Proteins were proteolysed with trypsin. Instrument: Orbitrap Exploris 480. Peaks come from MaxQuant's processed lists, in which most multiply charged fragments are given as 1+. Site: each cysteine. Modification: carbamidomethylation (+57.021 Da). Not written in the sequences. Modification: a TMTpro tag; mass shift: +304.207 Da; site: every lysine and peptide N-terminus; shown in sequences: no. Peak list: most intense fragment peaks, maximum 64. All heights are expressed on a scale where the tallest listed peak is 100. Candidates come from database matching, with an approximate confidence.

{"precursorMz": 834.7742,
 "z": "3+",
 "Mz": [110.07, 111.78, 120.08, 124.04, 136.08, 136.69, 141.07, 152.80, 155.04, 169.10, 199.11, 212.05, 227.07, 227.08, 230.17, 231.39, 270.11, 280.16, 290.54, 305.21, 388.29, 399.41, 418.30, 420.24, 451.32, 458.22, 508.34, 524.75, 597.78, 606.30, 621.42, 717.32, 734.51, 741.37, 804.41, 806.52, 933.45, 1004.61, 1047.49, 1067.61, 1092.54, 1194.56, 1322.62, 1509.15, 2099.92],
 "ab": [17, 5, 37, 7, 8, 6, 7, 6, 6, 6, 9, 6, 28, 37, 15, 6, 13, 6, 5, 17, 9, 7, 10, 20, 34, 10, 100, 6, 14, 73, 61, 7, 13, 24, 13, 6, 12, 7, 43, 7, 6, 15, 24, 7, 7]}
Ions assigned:
  451.32 y1 +K
  508.34 y2 +G
  621.42 y3 +L
  734.51 y4 +L
  1067.61 y7 +GM[Oxidation]E
  420.24 b1 +D
  606.30 b3 +GE
  804.41 b5 +PT
  933.45 b6 +E
  1047.49 b7 +N
  1194.56 b8 +F
  1322.62 b9 +Q
  199.11 internal PT
  717.32 internal PTENFQ
  120.08 F immonium
  305.21 cleaved tag
Proposed sequence: DGEPTENFQLGM[Oxidation]ELLGK (0.99)
Calculated mass: 2501.2969 Da | Intensity explained: 62% | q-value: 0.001 | Neutral mass: 2501.301 Da | Order not shown by the fragments: G2-E3, P4-T5, G11-E13